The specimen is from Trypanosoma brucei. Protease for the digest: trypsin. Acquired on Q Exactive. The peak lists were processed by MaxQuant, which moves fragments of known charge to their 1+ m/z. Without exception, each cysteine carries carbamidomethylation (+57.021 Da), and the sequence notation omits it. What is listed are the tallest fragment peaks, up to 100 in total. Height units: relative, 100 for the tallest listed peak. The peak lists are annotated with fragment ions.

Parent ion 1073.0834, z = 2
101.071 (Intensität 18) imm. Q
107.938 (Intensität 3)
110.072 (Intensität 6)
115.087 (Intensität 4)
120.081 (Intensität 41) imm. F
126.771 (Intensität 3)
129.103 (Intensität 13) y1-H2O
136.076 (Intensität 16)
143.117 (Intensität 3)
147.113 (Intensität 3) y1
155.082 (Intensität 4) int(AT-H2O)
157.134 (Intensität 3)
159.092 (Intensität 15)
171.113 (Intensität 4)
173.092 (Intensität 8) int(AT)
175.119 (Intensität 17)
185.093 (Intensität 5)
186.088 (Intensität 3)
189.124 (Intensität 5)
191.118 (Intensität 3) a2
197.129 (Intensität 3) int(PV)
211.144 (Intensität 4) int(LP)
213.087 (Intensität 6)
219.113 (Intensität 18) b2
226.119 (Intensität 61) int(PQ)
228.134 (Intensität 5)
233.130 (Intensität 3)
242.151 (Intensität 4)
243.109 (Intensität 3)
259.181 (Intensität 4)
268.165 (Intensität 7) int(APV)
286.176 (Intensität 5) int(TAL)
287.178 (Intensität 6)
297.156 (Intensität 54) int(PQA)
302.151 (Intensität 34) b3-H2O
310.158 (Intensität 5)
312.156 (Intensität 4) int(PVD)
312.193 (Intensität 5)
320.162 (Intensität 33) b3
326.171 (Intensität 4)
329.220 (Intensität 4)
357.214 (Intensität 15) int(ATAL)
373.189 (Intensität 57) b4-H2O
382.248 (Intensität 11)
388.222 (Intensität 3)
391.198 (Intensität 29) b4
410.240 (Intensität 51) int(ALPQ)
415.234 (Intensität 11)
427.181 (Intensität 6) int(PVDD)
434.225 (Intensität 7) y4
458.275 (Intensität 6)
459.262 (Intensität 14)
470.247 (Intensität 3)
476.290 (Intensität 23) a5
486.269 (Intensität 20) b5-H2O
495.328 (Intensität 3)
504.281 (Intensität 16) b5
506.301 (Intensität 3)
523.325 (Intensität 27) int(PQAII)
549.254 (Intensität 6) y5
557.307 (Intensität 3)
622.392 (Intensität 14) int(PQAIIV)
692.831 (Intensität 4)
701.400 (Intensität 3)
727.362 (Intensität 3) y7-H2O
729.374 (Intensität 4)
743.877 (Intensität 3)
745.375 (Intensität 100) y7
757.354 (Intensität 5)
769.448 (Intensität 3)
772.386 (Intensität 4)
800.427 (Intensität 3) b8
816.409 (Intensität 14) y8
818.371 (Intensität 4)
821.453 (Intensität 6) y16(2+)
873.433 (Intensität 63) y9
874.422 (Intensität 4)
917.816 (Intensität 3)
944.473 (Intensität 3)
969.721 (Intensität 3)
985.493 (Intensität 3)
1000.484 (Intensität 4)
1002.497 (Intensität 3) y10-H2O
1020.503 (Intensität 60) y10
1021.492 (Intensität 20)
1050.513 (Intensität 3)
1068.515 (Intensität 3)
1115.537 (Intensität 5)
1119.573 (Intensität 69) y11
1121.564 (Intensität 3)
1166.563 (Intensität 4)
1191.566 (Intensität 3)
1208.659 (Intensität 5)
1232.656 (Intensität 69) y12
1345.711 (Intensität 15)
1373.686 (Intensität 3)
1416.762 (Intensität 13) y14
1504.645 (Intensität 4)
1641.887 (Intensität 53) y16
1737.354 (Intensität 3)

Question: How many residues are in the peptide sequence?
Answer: Residue count: 21.

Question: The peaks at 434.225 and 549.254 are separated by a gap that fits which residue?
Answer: Measured gap 115.029 versus residue mass 115.027: a match to aspartate (D).

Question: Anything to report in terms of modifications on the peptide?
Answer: Modifications to report: none.

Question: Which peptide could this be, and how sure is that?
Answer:
  FATALPQAIIVFGAPVDDTAK - near certain, 99%

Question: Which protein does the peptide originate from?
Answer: Receptor-type adenylate cyclase ESAG 4 (ESAG4, Q26721), residues 260 to 280; the same sequence is also encoded elsewhere (other genes: 5).

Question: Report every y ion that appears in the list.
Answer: y1, y4, y5, y7, y8, y9, y10, y11, y12, y14 and y16.

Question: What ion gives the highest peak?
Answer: You are looking at y7 at m/z 745.375, which corresponds to the last 7 residues (PVDDTAK), charge 1+.

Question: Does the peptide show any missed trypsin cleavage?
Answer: None were missed.